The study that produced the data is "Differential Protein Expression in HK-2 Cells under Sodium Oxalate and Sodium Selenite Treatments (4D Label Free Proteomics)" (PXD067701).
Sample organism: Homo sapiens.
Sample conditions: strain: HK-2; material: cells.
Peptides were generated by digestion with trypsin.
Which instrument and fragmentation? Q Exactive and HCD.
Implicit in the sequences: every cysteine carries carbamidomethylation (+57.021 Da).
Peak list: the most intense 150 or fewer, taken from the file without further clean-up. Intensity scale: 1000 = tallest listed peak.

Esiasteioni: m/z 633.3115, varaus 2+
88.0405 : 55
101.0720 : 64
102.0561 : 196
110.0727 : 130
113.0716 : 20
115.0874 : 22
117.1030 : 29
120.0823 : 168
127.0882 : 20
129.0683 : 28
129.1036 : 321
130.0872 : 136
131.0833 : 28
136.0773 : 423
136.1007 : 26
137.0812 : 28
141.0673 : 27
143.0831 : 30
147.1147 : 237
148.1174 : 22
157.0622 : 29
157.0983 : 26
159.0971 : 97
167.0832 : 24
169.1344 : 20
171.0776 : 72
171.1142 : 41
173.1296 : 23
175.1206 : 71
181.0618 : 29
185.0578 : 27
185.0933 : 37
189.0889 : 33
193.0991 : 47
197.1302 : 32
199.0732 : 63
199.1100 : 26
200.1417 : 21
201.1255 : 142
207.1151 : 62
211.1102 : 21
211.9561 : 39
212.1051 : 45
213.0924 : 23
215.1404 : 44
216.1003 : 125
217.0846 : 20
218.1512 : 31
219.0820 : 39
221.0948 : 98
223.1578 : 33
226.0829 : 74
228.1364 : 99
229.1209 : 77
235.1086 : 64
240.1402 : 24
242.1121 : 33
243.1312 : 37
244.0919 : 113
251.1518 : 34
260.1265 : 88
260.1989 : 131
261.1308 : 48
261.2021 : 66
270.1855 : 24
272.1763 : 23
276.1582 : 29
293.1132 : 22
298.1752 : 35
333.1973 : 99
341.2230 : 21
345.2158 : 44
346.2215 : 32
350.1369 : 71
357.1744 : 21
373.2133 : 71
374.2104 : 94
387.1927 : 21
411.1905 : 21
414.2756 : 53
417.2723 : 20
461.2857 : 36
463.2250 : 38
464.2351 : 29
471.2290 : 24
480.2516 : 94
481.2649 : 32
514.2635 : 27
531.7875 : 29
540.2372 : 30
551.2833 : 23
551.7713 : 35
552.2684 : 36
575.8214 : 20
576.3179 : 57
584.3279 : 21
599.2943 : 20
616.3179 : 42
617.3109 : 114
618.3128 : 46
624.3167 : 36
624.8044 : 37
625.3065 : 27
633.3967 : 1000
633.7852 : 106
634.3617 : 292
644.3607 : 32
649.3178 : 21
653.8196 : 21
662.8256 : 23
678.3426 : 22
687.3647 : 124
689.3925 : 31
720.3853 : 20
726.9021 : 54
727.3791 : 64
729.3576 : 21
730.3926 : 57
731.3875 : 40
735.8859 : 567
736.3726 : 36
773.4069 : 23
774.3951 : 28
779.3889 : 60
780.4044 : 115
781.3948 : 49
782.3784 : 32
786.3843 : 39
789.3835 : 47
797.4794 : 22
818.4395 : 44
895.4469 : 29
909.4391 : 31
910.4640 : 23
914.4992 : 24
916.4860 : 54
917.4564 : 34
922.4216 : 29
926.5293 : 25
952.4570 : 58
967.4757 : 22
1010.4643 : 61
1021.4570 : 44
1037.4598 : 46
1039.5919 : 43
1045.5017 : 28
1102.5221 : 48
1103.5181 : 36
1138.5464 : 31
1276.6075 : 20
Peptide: YGEWLHGFEK - 0.99
Chemical formula: C61H80N14O16; Matched intensity: 27%; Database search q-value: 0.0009; Protein: Kinectin (KTN1, Q86UP2); Specificity: one end was not made by the enzyme; Order not shown by the fragments: G7-F8
Peak labels: y1 (147.11), y2 (276.16), y4 (480.25), y5 (617.31), y6 (730.39), y7 (916.49), y8 (1045.50), y9 (1102.52), y9(2+) (551.77), b2 (221.09), b3 (350.14), y1-18 (129.10), y1-17 (130.09), y4-17 (463.23), y5-18 (599.29), y8-18(2+) (514.26), a2 (193.10), p-17(2+) (624.80), Imm-E (102.06), Imm-H (110.07), Imm-F (120.08), Imm-Y (136.08), Imm-Y M+1 (137.08), y1 M+1 (148.12), y9(2+) M+1 (552.27), y5 M+1 (618.31), p-17(2+) M+1 (625.31), y9 M+1 (1103.52)